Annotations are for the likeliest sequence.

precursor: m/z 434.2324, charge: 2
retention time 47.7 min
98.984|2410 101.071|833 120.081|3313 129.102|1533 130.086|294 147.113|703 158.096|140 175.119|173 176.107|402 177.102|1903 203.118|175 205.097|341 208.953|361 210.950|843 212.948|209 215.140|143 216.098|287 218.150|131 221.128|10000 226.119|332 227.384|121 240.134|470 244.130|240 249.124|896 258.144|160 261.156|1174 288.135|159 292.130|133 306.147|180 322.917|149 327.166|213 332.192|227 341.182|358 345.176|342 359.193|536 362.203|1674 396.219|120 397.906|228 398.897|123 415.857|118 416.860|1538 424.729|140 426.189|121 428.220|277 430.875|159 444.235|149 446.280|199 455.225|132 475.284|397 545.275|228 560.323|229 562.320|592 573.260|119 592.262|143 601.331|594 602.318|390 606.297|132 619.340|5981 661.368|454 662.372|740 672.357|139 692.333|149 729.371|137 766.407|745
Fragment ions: 221.128 -> a2, 619.340 -> y6, 120.081 -> imm(F), 177.102 -> internal FG-CO, 362.203 -> y3, 129.102 -> y1-H2O, 261.156 -> y2, 249.124 -> b2, 766.407 -> y7, 147.113 -> y1, 601.331 -> y6-H2O, 562.320 -> y5, 359.193 -> internal GSIT, 240.134 -> internal GSI-H2O, 475.284 -> y4, 602.318 -> y6-NH3, 345.176 -> y3-NH3, 205.097 -> internal FG, 130.086 -> y1-NH3, 216.098 -> internal TN, 244.130 -> y2-NH3, 306.147 -> b3, 258.144 -> internal GSI, 288.135 -> b3-H2O, 215.140 -> internal IT, 292.130 -> internal FGS
Possible sequences:
1. TFGSITNK, 0.99
Modified residues: none; Formula: C38H62N10O13; Precursor error: +0.5 ppm; Matched intensity: 72%; Bonds covered: 7 of 7; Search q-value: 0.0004; Organism: Streptococcus pneumoniae

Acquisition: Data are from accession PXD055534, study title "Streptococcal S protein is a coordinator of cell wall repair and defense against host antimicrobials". The origin of the sample is Streptococcus pneumoniae D39. Sample details: strain: D39; material: cell lysate; medium: C+Y medium; time: exponential phase (OD600 0.2); extract: GFP-Trap pull-down. Enzymatic digestion was performed using trypsin. Recorded on Orbitrap Exploris 480.